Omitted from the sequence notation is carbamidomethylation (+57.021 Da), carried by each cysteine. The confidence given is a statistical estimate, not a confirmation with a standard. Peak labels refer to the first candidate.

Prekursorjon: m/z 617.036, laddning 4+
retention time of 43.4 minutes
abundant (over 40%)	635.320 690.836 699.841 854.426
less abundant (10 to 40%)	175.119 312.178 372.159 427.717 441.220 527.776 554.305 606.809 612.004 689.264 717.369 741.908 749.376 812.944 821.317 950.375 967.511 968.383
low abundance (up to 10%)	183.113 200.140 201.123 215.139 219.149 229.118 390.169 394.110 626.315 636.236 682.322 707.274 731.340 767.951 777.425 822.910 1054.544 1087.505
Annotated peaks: 175.12 is y1 | 183.11 is int(SI-H2O) | 201.12 is int(SI) | 215.14 is a2 | 229.12 is int(VE) | 312.18 is y2 | 372.16 is b3-H2O | 390.17 is b3 | 394.11 is int(M(ox)MD) | 427.72 is y6^2 | 441.22 is y3 | 527.78 is y8^2 | 554.31 is y4 | 606.81 is y10^2 | 626.32 is y11-H2O^2 | 635.32 is y11^2 | 636.24 is b5 | 689.26 is b6-H2O | 690.84 is y12-H2O^2 | 699.84 is y12^2 | 707.27 is b6 | 717.37 is y5 | 749.38 is y13^2 | 821.32 is b7 | 822.91 is y14^2 | 854.43 is y6 | 950.38 is b8-H2O | 967.51 is y7 | 968.38 is b8 | 1054.54 is y8
Putative peptide: ELM(ox)MDANFVEGGTSIHYLEHR
Match confidence: secure, 98%
Molecular formula: C106H161N29O35S2
Share of listed intensity explained: 86%
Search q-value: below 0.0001
From protein: Biotin carboxylase (accC2, Q0K6X4)
Residues: 423-443
Organism: Cupriavidus necator
Order taken from the database: E1-M3, M4-D5, G12-T13

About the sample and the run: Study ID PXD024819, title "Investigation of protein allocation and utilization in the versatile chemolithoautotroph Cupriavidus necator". Sampled organism(s): Cupriavidus necator H16. Recorded for this sample: strain: H16 (DSM 428); genome: GCA_000009285.2; material: whole cells; setting: chemostat steady state; medium: minimal medium, ammonium limitation (fructose carbon source); dilution rate: 0.20 per hour. The digesting enzyme was trypsin. Instrument and fragmentation method: Q Exactive HF, HCD.